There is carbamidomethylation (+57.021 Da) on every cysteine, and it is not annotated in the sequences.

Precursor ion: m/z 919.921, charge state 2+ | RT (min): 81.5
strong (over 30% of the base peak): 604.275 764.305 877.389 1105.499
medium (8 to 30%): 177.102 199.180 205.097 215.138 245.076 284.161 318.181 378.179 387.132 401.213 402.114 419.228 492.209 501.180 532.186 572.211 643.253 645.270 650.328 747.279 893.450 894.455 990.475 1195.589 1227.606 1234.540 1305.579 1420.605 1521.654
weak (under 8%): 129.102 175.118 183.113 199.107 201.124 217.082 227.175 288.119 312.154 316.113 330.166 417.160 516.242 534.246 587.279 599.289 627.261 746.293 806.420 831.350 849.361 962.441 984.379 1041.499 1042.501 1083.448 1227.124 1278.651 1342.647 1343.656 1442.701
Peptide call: GFITDAEDIICPECAK
Reliability: secure
Other contenders: nothing close
Calculated monoisotopic mass: 1837.8226 Da
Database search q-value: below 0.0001
Measured neutral mass: 1837.827 Da
Order not shown by the fragments: G1-F2, P12-E13, C14-K16
Fragment matches: 604.275 = y5 | 764.305 = y6 | 877.389 = y7 | 1105.499 = y9 | 1234.540 = y10 | 1521.654 = y13 | 1420.605 = y12 | 1305.579 = y11 | 205.097 = b2 | 990.475 = y8 | 378.179 = y3 | 318.181 = b3 | 177.102 = a2 | 419.228 = b4 | 747.279 = y6-NH3 | 215.138 = int(IT) | 401.213 = b4-H2O | 387.132 = int(CPE) | 199.180 = int(II-CO) | 245.076 = int(ED) | 849.361 = b8 | 516.242 = b5-H2O | 587.279 = b6-H2O | 330.166 = int(ITD) | 962.441 = b9 | 746.293 = y6-H2O | 201.124 = y2-NH3 | 217.082 = int(TD) | 316.113 = int(DAE) | 227.175 = int(II) | 831.350 = b8-H2O | 288.119 = int(TDA) | 312.154 = int(ITD-H2O) | 417.160 = int(TDAE) | 129.102 = y1-H2O

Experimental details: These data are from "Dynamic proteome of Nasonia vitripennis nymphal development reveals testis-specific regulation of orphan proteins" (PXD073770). Sample from Nasonia vitripennis. Digest: trypsin. Data acquired on Q Exactive HF.